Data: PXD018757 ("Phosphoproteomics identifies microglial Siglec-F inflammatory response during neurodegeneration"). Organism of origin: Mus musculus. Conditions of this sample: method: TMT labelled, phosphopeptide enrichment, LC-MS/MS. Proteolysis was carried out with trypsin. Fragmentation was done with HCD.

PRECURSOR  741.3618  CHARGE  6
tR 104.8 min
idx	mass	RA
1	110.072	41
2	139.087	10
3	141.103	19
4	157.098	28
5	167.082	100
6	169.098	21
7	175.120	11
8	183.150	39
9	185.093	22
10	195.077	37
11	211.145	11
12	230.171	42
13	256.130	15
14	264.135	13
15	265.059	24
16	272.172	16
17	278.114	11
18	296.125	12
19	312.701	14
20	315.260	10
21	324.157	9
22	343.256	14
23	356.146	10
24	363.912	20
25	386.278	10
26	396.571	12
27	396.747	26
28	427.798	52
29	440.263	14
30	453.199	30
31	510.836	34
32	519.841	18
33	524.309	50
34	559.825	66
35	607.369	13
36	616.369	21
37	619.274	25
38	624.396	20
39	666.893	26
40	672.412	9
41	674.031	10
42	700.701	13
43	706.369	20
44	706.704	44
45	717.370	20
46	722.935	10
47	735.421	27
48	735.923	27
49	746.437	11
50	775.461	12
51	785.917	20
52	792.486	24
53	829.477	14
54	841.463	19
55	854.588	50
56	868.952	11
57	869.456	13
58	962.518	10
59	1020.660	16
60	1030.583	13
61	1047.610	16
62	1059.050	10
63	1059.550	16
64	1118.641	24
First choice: [TMT6plex]-IAK[TMT6plex]T[Phospho]PS[Phospho]PPEEPSPLPS[Phospho]PTAS[Phospho]PNHTLAPASPAPVRPR
Est. probability: 0.20
Runners-up: [TMT6plex]-IAK[TMT6plex]T[Phospho]PSPPEEPS[Phospho]PLPS[Phospho]PTAS[Phospho]PNHTLAPASPAPVRPR (0.20); [TMT6plex]-IAK[TMT6plex]T[Phospho]PS[Phospho]PPEEPS[Phospho]PLPSPTAS[Phospho]PNHTLAPASPAPVRPR (0.15); [TMT6plex]-IAK[TMT6plex]T[Phospho]PS[Phospho]PPEEPS[Phospho]PLPS[Phospho]PTASPNHTLAPASPAPVRPR (0.10); something unlisted (0.35)
Localization is not certain.
Precursor neutral mass: 4442.127 Da
Fragment annotation (first sequence): [(110.072, "imm. H"), (141.103, "int. AP-CO"), (157.098, "int. PS-CO"), (167.082, "int. PS-H2O"), (169.098, "int. AP"), (175.120, "y1"), (183.150, "int. PL-CO"), (185.093, "int. PS"), (211.145, "int. PL"), (230.171, "intact tag"), (256.130, "int. PAS"), (265.059, "int. PS[Phospho]"), (272.172, "y2"), (312.701, "y5++"), (315.260, "a1"), (324.157, "int. PPE"), (343.256, "b1"), (356.146, "int. PEE"), (386.278, "b3++"), (396.747, "y7++"), (427.798, "b4-H3PO4++"), (440.263, "y8++"), (453.199, "int. PPEE"), (524.309, "y10++"), (559.825, "y11++"), (607.369, "y5-NH3"), (616.369, "y12++"), (624.396, "y5"), (666.893, "y13++"), (706.369, "y20+++"), (706.704, "y20+++ iso1"), (735.421, "y14++"), (735.923, "y14++ iso1"), (775.461, "y7-NH3"), (785.917, "b10-H3PO4++"), (792.486, "y7"), (854.588, "b4-H3PO4"), (1030.583, "y10-NH3"), (1047.610, "y10"), (1118.641, "y11")]